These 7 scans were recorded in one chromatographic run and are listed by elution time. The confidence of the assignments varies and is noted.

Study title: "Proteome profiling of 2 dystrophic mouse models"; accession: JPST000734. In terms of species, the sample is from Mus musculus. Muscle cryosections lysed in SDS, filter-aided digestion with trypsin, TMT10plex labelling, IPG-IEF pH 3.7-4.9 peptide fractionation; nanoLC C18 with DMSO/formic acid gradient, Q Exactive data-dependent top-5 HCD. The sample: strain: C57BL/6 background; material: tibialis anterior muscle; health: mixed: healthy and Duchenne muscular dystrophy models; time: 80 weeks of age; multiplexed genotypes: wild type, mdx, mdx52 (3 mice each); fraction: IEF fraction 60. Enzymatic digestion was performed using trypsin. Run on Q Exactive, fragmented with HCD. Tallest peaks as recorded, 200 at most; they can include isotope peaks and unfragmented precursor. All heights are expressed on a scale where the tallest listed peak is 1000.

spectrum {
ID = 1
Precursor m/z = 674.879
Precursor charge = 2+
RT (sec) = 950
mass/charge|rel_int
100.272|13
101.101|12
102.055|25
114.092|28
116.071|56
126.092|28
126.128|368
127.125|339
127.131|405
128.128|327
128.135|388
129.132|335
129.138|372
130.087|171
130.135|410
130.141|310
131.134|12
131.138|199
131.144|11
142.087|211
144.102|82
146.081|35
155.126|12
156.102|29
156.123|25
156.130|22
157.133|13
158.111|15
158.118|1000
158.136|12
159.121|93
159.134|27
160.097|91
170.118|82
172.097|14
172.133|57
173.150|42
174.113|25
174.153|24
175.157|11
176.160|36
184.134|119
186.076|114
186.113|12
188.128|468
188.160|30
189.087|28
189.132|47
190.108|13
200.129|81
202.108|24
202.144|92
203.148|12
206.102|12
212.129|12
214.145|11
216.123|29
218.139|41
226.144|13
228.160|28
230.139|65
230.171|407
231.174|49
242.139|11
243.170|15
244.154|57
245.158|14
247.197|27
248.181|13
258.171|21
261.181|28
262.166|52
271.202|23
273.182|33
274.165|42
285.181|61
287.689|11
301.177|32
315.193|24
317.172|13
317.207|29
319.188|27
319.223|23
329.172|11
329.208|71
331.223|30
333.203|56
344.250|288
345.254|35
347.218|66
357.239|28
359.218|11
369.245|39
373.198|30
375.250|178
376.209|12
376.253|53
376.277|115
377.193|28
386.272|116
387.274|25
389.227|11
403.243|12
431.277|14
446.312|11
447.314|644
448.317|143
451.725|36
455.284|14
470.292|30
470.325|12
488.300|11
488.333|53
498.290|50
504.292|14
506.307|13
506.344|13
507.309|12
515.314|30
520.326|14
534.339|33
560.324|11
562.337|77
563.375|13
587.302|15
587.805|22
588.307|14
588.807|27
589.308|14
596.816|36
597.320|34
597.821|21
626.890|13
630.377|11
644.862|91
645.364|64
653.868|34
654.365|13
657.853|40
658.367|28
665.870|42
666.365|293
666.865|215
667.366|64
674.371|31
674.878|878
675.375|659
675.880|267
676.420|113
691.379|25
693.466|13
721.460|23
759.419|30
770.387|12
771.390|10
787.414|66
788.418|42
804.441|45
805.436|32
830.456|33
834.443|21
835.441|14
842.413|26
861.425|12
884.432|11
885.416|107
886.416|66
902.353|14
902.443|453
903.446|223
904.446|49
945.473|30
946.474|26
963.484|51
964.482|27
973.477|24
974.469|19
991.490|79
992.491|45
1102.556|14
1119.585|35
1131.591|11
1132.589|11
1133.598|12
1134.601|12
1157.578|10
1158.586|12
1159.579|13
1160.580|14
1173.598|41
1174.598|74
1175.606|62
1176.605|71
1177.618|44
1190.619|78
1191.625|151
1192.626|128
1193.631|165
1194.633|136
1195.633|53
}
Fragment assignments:
376.277  y1+
447.314  y2+
562.337  y3+
691.379  y4+
834.443  y5+
963.484  y6+
386.272  b1+
515.314  b2+
658.367  b3+
787.414  b4+
902.443  b5+
451.725  b5++
973.477  b6+
945.473  y6-H2O+
498.290  b2-NH3+
770.387  b4-NH3+
884.432  b5-H2O+
885.416  b5-NH3+
630.377  a3+
759.419  a4+
665.870  precursor-H2O++
666.365  precursor-NH3++
674.878  precursor++
102.055  E immonium
230.171  whole tag
126.128  reporter ion
127.125  reporter ion
127.131  reporter ion
128.128  reporter ion
128.135  reporter ion
129.132  reporter ion
129.138  reporter ion
130.135  reporter ion
130.141  reporter ion
131.134  reporter ion
131.138  reporter ion
131.144  reporter ion
231.174  whole tag iso1
387.274  b1+ iso1
448.317  y2+ iso1
666.865  precursor-NH3++ iso1
667.366  precursor-NH3++ iso2
675.375  precursor++ iso1
675.880  precursor++ iso2
771.390  b4-NH3+ iso1
788.418  b4+ iso1
835.441  y5+ iso1
886.416  b5-NH3+ iso1
903.446  b5+ iso1
904.446  b5+ iso2
946.474  y6-H2O+ iso1
964.482  y6+ iso1
Top candidate: [+229.1629]-REE[+14.0157]EDAK[+229.1629]
Certainty: fairly confident
Monoisotopic mass: 1347.7400 Da

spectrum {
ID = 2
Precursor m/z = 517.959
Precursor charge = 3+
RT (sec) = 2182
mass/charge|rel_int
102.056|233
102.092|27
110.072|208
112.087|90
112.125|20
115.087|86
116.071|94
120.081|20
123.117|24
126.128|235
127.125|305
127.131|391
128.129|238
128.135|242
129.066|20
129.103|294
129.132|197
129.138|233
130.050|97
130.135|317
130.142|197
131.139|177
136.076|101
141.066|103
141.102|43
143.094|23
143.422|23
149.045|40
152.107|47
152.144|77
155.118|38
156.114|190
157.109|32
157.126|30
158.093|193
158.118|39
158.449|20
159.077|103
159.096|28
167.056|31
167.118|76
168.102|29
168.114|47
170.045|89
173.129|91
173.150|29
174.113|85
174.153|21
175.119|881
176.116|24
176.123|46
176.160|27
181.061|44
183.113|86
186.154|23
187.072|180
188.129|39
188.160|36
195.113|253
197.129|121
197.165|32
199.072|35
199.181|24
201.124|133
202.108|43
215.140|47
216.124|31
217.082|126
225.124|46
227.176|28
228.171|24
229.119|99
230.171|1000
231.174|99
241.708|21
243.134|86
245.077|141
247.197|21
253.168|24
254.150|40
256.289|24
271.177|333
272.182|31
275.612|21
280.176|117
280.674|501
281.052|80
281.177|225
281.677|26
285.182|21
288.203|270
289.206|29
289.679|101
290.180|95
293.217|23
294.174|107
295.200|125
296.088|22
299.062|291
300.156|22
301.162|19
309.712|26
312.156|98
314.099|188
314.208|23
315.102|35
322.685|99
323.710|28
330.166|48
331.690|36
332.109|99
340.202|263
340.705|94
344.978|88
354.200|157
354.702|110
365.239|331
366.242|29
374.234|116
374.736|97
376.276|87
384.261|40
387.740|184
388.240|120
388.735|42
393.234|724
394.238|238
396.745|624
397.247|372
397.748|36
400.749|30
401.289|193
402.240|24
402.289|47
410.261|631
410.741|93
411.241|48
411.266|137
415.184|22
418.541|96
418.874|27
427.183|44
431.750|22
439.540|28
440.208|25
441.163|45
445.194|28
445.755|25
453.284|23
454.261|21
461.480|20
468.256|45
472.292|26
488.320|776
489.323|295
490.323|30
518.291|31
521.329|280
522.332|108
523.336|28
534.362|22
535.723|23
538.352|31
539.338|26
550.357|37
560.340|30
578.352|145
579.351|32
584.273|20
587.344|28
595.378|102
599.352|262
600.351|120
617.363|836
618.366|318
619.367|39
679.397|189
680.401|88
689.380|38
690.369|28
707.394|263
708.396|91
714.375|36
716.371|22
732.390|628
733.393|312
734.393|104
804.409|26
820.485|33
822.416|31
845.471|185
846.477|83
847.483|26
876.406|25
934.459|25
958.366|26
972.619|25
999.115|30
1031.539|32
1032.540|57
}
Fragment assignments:
175.119  y1+
288.203  y2+
401.289  y3+
488.320  y4+
617.363  y5+
732.390  y6+
845.471  y7+
1031.539  y9+
521.329  b2+
578.352  b3+
289.679  b3++
707.394  b4+
354.200  b4++
820.485  b5+
410.741  b5++
468.256  b6++
689.380  b10++
157.109  y1-H2O+
158.093  y1-NH3+
271.177  y2-NH3+
384.261  y3-NH3+
599.352  y5-H2O+
714.375  y6-H2O+
560.340  b3-H2O+
280.674  b3-H2O++
690.369  b4-NH3+
550.357  a3+
679.397  a4+
159.077  int. GE-CO
173.129  int. SL-CO
183.113  int. SL-H2O
187.072  int. GE
199.072  int. ES-H2O
199.181  int. LL-CO
201.124  int. SL
215.140  int. EL-CO
217.082  int. ES
225.124  int. EL-H2O
227.176  int. LL
229.119  int. LD
243.134  int. EL
245.077  int. DE
300.156  int. GEL
312.156  int. ESL-H2O
314.099  int. DES-H2O
314.208  int. SLL
330.166  int. ESL
332.109  int. DES
415.184  int. GELD
445.194  int. LDES
102.056  E immonium
112.087  R-NH3 immonium
136.076  Y immonium
230.171  whole tag
126.128  reporter ion
127.125  reporter ion
127.131  reporter ion
128.129  reporter ion
128.135  reporter ion
129.132  reporter ion
129.138  reporter ion
130.135  reporter ion
130.142  reporter ion
131.139  reporter ion
176.123  y1+ iso1
231.174  whole tag iso1
272.182  y2-NH3+ iso1
281.177  b3-H2O++ iso1
281.677  b3-H2O++ iso2
289.206  y2+ iso1
315.102  int. DES-H2O iso1
354.702  b4++ iso1
402.289  y3+ iso1
411.241  b5++ iso1
489.323  y4+ iso1
490.323  y4+ iso2
522.332  b2+ iso1
523.336  b2+ iso2
579.351  b3+ iso1
600.351  y5-H2O+ iso1
618.366  y5+ iso1
619.367  y5+ iso2
680.401  a4+ iso1
708.396  b4+ iso1
733.393  y6+ iso1
734.393  y6+ iso2
846.477  y7+ iso1
847.483  y7+ iso2
Top candidate: YK[+229.1629]GELDESLLR
Certainty: confident
Monoisotopic mass: 1550.8507 Da

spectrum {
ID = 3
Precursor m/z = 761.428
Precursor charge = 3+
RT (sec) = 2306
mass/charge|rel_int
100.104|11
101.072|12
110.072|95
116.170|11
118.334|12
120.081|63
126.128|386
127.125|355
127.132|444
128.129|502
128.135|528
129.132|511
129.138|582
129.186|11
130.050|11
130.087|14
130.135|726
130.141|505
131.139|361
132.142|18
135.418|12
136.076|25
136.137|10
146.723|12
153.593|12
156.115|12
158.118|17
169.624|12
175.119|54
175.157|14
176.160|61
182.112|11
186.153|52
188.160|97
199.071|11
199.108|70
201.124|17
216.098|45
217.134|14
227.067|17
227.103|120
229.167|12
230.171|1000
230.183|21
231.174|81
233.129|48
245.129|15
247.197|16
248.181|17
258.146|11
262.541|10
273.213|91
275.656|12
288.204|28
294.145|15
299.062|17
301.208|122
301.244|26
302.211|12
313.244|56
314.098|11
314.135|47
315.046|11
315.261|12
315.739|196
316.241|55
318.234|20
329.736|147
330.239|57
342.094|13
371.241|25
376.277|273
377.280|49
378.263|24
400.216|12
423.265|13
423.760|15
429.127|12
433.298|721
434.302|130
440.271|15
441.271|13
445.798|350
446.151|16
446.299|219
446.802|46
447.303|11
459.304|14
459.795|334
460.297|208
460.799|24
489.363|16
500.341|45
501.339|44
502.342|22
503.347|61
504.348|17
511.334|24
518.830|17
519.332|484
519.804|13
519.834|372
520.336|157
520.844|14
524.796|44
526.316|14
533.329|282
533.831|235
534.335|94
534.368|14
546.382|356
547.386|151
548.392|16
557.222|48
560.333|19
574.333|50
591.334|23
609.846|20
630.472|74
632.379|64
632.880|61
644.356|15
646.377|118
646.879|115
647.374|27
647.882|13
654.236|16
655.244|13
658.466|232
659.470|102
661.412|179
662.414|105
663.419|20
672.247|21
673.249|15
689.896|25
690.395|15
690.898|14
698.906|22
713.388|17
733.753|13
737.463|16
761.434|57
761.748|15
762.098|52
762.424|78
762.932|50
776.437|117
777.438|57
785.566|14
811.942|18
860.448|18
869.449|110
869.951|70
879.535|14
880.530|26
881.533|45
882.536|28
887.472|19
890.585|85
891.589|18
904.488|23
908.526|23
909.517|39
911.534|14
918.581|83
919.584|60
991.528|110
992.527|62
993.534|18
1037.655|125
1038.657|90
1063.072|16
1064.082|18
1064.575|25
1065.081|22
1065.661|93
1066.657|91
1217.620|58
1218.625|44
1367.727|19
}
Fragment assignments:
376.277  y1+
433.298  y2+
546.382  y3+
661.412  y4+
776.437  y5+
904.488  y6+
991.528  y7+
1217.620  y9+
301.208  b1+
658.466  b2+
329.736  b2++
378.263  b3++
918.581  b4+
459.795  b4++
1065.661  b5+
533.329  b5++
646.377  b7++
689.896  b8++
887.472  y6-NH3+
273.213  a1+
630.472  a2+
890.585  a4+
1037.655  a5+
199.108  int. PE-CO
216.098  int. SQ
217.134  int. FP-CO
227.103  int. PE
245.129  int. FP
314.135  int. PES
446.151  int. SQN[+0.9840]D
557.222  int. PESQN[+0.9840]
672.247  int. PESQN[+0.9840]D
101.072  Q immonium
120.081  F immonium
136.076  Y immonium
230.171  whole tag
126.128  reporter ion
127.125  reporter ion
127.132  reporter ion
128.129  reporter ion
128.135  reporter ion
129.132  reporter ion
129.138  reporter ion
130.135  reporter ion
130.141  reporter ion
131.139  reporter ion
132.142  reporter ion iso1
231.174  whole tag iso1
302.211  b1+ iso1
330.239  b2++ iso1
377.280  y1+ iso1
434.302  y2+ iso1
460.297  b4++ iso1
460.799  b4++ iso2
533.831  b5++ iso1
534.335  b5++ iso2
547.386  y3+ iso1
548.392  y3+ iso2
646.879  b7++ iso1
647.374  b7++ iso2
647.882  b7++ iso3
659.470  b2+ iso1
662.414  y4+ iso1
663.419  y4+ iso2
673.249  int. PESQN[+0.9840]D iso1
690.395  b8++ iso1
690.898  b8++ iso2
777.438  y5+ iso1
891.589  a4+ iso1
919.584  b4+ iso1
992.527  y7+ iso1
993.534  y7+ iso2
1038.657  a5+ iso1
1066.657  b5+ iso1
1218.625  y9+ iso1
Top candidate: [+229.1629]-AK[+229.1629]PYFPESQN[+0.9840]DIGK[+229.1629]
Certainty: confident
Monoisotopic mass: 2281.2563 Da

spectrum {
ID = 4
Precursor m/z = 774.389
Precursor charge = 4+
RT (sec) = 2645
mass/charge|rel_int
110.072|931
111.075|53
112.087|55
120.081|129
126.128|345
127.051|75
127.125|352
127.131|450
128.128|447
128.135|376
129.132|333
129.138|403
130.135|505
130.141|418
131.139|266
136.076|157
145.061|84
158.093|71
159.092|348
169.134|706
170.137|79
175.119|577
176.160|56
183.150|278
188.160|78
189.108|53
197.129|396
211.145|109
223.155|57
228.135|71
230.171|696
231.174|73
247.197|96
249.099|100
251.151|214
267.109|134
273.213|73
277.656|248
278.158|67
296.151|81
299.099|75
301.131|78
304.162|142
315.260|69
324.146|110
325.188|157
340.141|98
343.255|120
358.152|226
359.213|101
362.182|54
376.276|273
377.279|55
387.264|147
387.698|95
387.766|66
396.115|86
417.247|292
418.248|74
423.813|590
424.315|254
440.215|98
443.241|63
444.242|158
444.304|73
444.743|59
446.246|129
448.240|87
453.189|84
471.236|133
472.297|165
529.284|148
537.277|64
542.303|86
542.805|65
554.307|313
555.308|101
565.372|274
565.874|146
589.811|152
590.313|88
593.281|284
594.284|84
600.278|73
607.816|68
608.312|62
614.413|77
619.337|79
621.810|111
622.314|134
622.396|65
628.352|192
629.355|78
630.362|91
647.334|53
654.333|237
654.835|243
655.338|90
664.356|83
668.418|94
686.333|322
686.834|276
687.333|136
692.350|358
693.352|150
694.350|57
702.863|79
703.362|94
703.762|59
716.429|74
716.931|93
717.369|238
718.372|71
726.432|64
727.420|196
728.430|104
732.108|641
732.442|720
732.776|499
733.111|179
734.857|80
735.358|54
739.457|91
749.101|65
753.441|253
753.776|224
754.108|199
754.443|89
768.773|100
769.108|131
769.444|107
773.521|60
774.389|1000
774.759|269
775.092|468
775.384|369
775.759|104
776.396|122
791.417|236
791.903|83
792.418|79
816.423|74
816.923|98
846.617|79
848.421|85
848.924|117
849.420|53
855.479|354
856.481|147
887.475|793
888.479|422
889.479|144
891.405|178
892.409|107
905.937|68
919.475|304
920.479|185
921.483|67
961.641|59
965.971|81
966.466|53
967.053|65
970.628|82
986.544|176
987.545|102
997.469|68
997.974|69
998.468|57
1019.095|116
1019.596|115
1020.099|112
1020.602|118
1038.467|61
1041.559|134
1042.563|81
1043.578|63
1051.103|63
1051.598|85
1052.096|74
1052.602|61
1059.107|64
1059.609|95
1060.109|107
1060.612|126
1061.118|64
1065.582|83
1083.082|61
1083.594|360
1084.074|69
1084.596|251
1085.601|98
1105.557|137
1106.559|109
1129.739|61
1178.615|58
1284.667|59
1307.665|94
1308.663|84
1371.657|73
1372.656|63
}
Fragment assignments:
175.119  y1+
304.162  y2+
417.247  y3+
554.307  y4+
277.656  y4++
717.369  y5+
387.698  y6++
887.475  y7+
444.242  y7++
986.544  y8+
1083.594  y9+
542.303  y9++
1284.667  y12+
359.213  b1+
446.246  b2+
593.281  b3+
692.350  b4+
791.417  b5+
919.475  b6+
1105.557  b7+
621.810  b8++
1371.657  b9+
686.333  b9++
734.857  b10++
848.421  b12++
905.937  b13++
158.093  y1-NH3+
537.277  y4-NH3+
1065.582  y9-H2O+
529.284  b3-CH4SO+
628.352  b4-CH4SO+
727.420  b5-CH4SO+
855.479  b6-CH4SO+
1041.559  b7-CH4SO+
1178.615  b8-CH4SO+
1307.665  b9-CH4SO+
997.469  b16-H2O++
664.356  a4+
774.389  precursor++++
325.188  int. PIN
358.152  int. GYH
440.215  int. PINN[+0.9840]
453.189  int. WHE
471.236  int. IGYH
110.072  H immonium
112.087  R-NH3 immonium
136.076  Y immonium
159.092  W immonium
230.171  whole tag
126.128  reporter ion
127.125  reporter ion
127.131  reporter ion
128.128  reporter ion
128.135  reporter ion
129.132  reporter ion
129.138  reporter ion
130.135  reporter ion
130.141  reporter ion
131.139  reporter ion
111.075  H immonium iso1
231.174  whole tag iso1
278.158  y4++ iso1
418.248  y3+ iso1
444.743  y7++ iso1
542.805  y9++ iso1
555.308  y4+ iso1
594.284  b3+ iso1
622.314  b8++ iso1
629.355  b4-CH4SO+ iso1
686.834  b9++ iso1
687.333  b9++ iso2
693.352  b4+ iso1
694.350  b4+ iso2
718.372  y5+ iso1
728.430  b5-CH4SO+ iso1
735.358  b10++ iso1
792.418  b5+ iso1
848.924  b12++ iso1
849.420  b12++ iso2
856.481  b6-CH4SO+ iso1
888.479  y7+ iso1
889.479  y7+ iso2
920.479  b6+ iso1
921.483  b6+ iso2
987.545  y8+ iso1
997.974  b16-H2O++ iso1
998.468  b16-H2O++ iso2
1042.563  b7-CH4SO+ iso1
1084.596  y9+ iso1
1085.601  y9+ iso2
1106.559  b7+ iso1
1308.663  b9-CH4SO+ iso1
1372.656  b9+ iso1
Top candidate: [+229.1629]-ESM[+15.9949]VVQWHEPINN[+0.9840]GGSPVIGYHLER
Certainty: leaning
Not ruled out: [+229.1629]-ESM[+15.9949]VVQWHEPIN[+0.9840]NGGSPVIGYHLER - doubtful

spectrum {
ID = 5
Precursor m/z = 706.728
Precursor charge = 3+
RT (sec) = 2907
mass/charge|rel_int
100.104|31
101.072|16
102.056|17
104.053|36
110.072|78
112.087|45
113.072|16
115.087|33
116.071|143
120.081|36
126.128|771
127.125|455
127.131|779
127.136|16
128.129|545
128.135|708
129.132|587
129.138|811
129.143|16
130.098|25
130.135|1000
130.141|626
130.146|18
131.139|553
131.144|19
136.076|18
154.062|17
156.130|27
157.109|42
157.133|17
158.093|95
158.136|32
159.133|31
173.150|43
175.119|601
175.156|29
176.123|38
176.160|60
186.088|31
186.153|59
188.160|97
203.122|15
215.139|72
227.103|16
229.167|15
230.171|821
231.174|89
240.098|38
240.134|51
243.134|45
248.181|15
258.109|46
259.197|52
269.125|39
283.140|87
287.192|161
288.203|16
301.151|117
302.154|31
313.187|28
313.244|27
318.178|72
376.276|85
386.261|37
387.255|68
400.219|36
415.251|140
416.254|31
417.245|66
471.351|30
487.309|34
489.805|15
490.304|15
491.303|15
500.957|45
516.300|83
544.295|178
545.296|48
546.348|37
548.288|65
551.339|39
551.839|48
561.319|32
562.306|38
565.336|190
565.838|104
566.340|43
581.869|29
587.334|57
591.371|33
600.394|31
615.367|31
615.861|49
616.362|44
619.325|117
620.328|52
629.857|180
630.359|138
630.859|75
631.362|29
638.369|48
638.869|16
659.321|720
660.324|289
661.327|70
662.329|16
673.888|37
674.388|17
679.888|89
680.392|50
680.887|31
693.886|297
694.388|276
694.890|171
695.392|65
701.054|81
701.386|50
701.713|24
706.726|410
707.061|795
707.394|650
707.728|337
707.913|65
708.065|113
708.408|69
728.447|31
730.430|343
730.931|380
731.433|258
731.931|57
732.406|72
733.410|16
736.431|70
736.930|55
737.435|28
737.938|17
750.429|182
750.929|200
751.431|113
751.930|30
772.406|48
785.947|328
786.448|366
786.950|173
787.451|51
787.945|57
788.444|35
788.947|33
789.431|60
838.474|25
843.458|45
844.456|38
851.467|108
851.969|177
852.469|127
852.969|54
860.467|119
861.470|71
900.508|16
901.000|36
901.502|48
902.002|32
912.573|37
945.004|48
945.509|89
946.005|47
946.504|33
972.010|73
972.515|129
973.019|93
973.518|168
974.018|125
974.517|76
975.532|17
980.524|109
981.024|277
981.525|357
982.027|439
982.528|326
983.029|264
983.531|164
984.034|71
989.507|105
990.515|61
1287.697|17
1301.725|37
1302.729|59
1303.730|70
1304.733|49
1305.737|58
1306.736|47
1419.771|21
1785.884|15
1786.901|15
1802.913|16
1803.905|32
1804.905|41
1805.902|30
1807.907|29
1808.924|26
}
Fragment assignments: no ion series assigned
Top candidate: unknown

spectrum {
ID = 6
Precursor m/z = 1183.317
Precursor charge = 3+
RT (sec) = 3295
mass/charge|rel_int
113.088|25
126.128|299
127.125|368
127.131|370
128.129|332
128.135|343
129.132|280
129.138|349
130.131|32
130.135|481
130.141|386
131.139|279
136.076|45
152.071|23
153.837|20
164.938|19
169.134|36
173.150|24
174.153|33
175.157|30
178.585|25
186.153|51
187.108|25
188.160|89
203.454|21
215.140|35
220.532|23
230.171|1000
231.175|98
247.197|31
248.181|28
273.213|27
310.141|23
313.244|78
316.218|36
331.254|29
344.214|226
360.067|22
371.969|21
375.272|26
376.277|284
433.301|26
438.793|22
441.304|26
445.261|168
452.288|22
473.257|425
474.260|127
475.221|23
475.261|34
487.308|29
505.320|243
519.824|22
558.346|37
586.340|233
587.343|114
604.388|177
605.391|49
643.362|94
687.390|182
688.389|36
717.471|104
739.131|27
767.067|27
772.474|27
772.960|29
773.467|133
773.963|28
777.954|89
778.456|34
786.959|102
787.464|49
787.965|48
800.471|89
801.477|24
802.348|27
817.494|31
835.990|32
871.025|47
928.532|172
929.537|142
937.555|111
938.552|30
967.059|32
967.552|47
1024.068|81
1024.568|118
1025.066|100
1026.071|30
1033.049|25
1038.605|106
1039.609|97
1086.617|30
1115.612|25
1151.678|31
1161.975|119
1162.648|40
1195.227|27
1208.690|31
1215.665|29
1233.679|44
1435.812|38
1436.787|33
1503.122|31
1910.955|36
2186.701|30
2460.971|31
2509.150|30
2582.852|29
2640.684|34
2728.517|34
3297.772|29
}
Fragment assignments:
376.277  y1+
505.320  y2+
604.388  y3+
717.471  y4+
937.555  y6+
1038.605  y7+
1151.678  y8+
344.214  b1+
473.257  b2+
586.340  b3+
687.390  b4+
800.471  b5+
928.532  b6+
1215.665  b8+
786.959  b9++
1024.068  b13++
487.308  y2-H2O+
777.954  b9-H2O++
1115.612  b16-H2O++
316.218  a1+
445.261  a2+
558.346  a3+
772.474  a5+
215.140  int. IT
475.221  int. PVYD
136.076  Y immonium
230.171  whole tag
126.128  reporter ion
127.125  reporter ion
127.131  reporter ion
128.129  reporter ion
128.135  reporter ion
129.132  reporter ion
129.138  reporter ion
130.131  reporter ion
130.135  reporter ion
130.141  reporter ion
131.139  reporter ion
231.175  whole tag iso1
474.260  b2+ iso1
475.261  b2+ iso2
587.343  b3+ iso1
605.391  y3+ iso1
688.389  b4+ iso1
778.456  b9-H2O++ iso1
787.464  b9++ iso1
787.965  b9++ iso2
801.477  b5+ iso1
929.537  b6+ iso1
938.552  y6+ iso1
1024.568  b13++ iso1
1025.066  b13++ iso2
1039.609  y7+ iso1
Top candidate: [+229.1629]-NEITLQWTK[+229.1629]PVYDGGSM[+15.9949]ITGYIVEK[+229.1629] selected as M+2
Certainty: confident
Monoisotopic mass: 3544.9096 Da

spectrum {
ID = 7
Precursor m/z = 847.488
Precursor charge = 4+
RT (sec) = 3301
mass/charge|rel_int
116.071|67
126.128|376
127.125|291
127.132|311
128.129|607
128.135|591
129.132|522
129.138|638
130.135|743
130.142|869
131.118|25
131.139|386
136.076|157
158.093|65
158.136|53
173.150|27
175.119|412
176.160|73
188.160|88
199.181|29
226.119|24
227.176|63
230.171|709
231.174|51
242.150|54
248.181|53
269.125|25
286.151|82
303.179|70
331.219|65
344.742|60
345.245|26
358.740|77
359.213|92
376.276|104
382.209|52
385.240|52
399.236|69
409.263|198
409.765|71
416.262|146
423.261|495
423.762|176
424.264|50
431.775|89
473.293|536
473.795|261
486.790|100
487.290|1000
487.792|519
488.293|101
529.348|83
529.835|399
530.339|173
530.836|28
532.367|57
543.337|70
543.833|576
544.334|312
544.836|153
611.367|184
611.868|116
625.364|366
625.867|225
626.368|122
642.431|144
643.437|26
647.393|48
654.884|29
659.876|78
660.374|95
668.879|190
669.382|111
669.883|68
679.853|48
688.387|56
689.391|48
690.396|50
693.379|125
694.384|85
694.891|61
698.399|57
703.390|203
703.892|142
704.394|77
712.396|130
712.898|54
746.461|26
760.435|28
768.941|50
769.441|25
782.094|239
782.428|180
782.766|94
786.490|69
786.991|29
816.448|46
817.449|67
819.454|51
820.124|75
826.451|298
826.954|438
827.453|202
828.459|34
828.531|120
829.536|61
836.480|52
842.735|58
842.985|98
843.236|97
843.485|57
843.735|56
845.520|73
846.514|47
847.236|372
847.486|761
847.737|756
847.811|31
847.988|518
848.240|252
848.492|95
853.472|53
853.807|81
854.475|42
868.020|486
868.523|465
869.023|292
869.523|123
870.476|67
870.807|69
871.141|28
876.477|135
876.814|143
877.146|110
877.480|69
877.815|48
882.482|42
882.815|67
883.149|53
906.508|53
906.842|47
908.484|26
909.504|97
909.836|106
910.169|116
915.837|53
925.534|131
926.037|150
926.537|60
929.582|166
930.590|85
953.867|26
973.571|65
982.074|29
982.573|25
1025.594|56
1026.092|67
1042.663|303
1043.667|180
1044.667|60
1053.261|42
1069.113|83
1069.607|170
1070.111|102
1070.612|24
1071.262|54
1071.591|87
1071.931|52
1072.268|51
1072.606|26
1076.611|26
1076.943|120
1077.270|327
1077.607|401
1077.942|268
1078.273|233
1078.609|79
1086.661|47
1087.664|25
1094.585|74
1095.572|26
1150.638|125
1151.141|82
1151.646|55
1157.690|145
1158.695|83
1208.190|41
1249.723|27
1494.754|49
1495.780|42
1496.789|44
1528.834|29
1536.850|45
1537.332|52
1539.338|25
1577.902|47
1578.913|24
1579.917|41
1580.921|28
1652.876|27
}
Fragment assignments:
175.119  y1+
303.179  y2+
416.262  y3+
529.348  y4+
642.431  y5+
828.531  y7+
929.582  y8+
1042.663  y9+
1157.690  y10+
786.490  y12++
868.020  y13++
925.534  y14++
982.074  y15++
1025.594  y16++
1069.113  y17++
1150.638  y18++
359.213  b1+
358.740  b2++
845.520  b3+
423.261  b3++
973.571  b4+
487.290  b4++
1086.661  b5+
543.833  b5++
1249.723  b6+
625.364  b6++
668.879  b7++
712.396  b8++
768.941  b9++
826.451  b10++
782.094  b14+++
853.472  b16+++
882.482  b17+++
158.093  y1-NH3+
286.151  y2-NH3+
399.236  y3-NH3+
659.876  b7-H2O++
703.390  b8-H2O++
817.449  b10-H2O++
331.219  a1+
842.735  precursor-H2O++++
842.985  precursor-NH3++++
847.236  precursor++++
199.181  int. LI-CO
227.176  int. LI
242.150  int. QI
473.293  int. K[+229.1629]D
693.379  int. DYGK[+229.1629]
136.076  Y immonium
230.171  whole tag
126.128  reporter ion
127.125  reporter ion
127.132  reporter ion
128.129  reporter ion
128.135  reporter ion
129.132  reporter ion
129.138  reporter ion
130.135  reporter ion
130.142  reporter ion
131.139  reporter ion
231.174  whole tag iso1
423.762  b3++ iso1
424.264  b3++ iso2
487.792  b4++ iso1
488.293  b4++ iso2
544.334  b5++ iso1
544.836  b5++ iso2
625.867  b6++ iso1
626.368  b6++ iso2
643.437  y5+ iso1
660.374  b7-H2O++ iso1
669.382  b7++ iso1
669.883  b7++ iso2
694.384  int. DYGK[+229.1629] iso1
703.892  b8-H2O++ iso1
704.394  b8-H2O++ iso2
712.898  b8++ iso1
769.441  b9++ iso1
782.428  b14+++ iso1
782.766  b14+++ iso2
786.991  y12++ iso1
826.954  b10++ iso1
827.453  b10++ iso2
829.536  y7+ iso1
843.236  precursor-NH3++++ iso1
843.485  precursor-NH3++++ iso2
843.735  precursor-NH3++++ iso3
847.486  precursor++++ iso1
847.737  precursor++++ iso2
847.988  precursor++++ iso3
853.807  b16+++ iso1
868.523  y13++ iso1
869.023  y13++ iso2
869.523  y13++ iso3
882.815  b17+++ iso1
883.149  b17+++ iso2
926.037  y14++ iso1
926.537  y14++ iso2
930.590  y8+ iso1
982.573  y15++ iso1
1026.092  y16++ iso1
1043.667  y9+ iso1
1044.667  y9+ iso2
1069.607  y17++ iso1
1070.111  y17++ iso2
1070.612  y17++ iso3
1087.664  b5+ iso1
1151.141  y18++ iso1
1151.646  y18++ iso2
1158.695  y10+ iso1
Top candidate: [+229.1629]-EK[+229.1629]EQIYSSLDYGK[+229.1629]DLTSVLILQR selected as M+1
Certainty: confident
Monoisotopic mass: 3384.9113 Da